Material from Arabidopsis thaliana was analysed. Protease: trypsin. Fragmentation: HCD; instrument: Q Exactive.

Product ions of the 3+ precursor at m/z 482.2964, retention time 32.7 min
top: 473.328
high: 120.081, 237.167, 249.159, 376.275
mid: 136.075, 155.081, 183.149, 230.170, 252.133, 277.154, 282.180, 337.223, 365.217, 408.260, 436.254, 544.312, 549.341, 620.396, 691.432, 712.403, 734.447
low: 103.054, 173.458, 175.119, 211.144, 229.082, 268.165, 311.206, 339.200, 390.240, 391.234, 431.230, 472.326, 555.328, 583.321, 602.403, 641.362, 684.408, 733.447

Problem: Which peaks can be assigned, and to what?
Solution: y1 376.275, y2 473.328, y2++ 237.167, y3 620.396, y4 691.432, b2 277.154, b3 390.240, b5 544.312, b6 641.362, a2 249.159, int. PG 155.081, int. IP-CO 183.149, int. IP 211.144, int. PGP 252.133, int. IPG 268.165, int. PLA 282.180, int. GPLA 339.200, int. IPGP 365.217, int. YIPG 431.230, int. PGPLA 436.254, int. PGPLAF 583.321, F immonium 120.081, Y immonium 136.075, intact tag 230.170

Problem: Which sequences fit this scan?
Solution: LYIPGPLAFPK(tmt) - 0.99

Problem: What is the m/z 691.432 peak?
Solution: For m/z 691.432, the assignment is y4: the last 4 residues (AFPK), charge 1+.

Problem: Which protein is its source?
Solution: Peptidyl-prolyl cis-trans isomerase FKBP16-3, chloroplastic (FKBP16-3, O22870), residues 179 to 189 (not unique: other genes encoding it, 2).